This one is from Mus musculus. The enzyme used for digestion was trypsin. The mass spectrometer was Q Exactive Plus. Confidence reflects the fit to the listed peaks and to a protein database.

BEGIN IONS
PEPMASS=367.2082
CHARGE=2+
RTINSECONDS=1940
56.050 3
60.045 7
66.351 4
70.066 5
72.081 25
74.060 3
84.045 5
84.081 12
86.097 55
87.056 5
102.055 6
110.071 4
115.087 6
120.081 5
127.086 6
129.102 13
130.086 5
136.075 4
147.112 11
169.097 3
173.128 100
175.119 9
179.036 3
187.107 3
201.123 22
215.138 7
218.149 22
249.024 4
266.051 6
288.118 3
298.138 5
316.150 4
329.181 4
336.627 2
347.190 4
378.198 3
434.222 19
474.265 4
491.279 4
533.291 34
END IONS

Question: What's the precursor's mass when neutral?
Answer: The calculation (m/z − 1.00728) × 2 returns 732.402 Da.

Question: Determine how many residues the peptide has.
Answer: A total of 7 residues.

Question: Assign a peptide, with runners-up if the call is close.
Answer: SLVSEAK
Certainty: 0.95

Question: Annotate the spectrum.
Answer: 60.045 (a1) | 72.081 (immonium V) | 84.045 (immonium E-H2O) | 84.081 (immonium K-NH3) | 86.097 (immonium L/I) | 102.055 (immonium E) | 129.102 (y1-H2O) | 130.086 (y1-NH3) | 147.112 (y1) | 169.097 (internal VS-H2O) | 173.128 (a2) | 187.107 (internal VS) | 201.123 (b2) | 218.149 (y2) | 288.118 (internal SEA) | 298.138 (internal VSE-H2O) | 316.150 (internal VSE) | 329.181 (y3-H2O) | 347.190 (y3) | 434.222 (y4) | 533.291 (y5)

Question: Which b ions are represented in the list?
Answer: b2.

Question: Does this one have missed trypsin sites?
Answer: No missed sites.

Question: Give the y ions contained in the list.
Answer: y1, y2, y3, y4 and y5.

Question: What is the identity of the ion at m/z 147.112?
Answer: The peak at m/z 147.112 is the ion y1, which here means the last residue (K), charge 1+.